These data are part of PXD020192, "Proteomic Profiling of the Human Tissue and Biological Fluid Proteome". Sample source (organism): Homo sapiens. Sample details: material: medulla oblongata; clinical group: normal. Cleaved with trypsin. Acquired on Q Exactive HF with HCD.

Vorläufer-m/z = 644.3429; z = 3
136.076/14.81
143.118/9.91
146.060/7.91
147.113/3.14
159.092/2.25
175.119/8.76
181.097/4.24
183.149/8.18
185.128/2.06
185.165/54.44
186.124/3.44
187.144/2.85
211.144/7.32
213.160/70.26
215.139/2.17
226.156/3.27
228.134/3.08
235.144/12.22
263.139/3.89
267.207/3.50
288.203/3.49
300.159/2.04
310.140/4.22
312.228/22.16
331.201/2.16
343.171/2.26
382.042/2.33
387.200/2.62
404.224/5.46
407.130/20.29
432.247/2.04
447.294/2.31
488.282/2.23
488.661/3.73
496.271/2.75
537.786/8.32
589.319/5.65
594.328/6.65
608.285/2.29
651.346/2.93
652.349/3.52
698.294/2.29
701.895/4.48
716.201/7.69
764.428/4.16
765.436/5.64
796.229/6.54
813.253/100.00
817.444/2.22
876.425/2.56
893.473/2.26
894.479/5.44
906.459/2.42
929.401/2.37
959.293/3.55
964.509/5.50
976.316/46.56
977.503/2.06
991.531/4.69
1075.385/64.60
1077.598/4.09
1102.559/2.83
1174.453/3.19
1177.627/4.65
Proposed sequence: (cam)-LGWDPKPGEGHLDALLR (confidence 35%)
Neutral mass: 1930.007 Da
Identified fragments:
175.119	y1
288.203	y2
1177.627	y11
589.319	y11^2
701.895	y13^2
228.134	b2
608.285	b5-H2O
143.118	a1
159.092	imm. W